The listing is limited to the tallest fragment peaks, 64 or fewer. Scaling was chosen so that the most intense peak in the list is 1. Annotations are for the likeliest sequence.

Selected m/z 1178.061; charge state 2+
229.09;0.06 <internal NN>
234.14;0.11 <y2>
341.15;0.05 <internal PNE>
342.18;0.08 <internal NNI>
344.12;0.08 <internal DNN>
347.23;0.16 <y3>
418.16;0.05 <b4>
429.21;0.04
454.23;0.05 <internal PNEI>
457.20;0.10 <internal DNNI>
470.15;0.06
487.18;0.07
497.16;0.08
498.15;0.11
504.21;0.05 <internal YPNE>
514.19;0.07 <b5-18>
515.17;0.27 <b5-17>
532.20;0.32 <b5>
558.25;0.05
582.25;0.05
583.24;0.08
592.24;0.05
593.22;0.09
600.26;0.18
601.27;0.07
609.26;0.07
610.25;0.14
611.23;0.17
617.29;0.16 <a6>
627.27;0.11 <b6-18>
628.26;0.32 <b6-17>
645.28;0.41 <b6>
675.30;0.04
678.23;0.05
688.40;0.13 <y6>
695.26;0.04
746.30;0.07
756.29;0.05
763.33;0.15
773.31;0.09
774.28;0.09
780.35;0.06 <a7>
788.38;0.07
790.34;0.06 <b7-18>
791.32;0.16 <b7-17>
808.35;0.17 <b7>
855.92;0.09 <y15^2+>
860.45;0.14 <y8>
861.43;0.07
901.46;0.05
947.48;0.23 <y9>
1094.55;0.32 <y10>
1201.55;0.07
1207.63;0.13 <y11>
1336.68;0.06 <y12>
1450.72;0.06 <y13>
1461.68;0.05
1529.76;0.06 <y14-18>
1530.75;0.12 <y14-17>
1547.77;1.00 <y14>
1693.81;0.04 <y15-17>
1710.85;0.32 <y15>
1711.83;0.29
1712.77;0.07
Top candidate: STDNNIYPNEIFSGDNNILSK
Confidence: 0.99
Next best: none
Elemental formula: C101H155N27O38 | Explained intensity: 69% | Bonds covered: 13 of 20 | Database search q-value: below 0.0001 | Protein: Cysteine--tRNA ligase (cysS, F0RGD0) | Location: 291-311 | Protein's organism: Cellulophaga lytica | Precursor neutral mass: 2354.107 Da

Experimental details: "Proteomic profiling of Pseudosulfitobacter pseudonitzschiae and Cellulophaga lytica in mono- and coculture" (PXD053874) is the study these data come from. Organisms in this study: Cellulophaga lytica and Pseudosulfitobacter pseudonitzschiae. Sample details: material: cells from agar colonies; medium: RMAR agar (1.2% agar). The proteins had been digested by trypsin. Data were collected with HCD fragmentation on Orbitrap Exploris 480.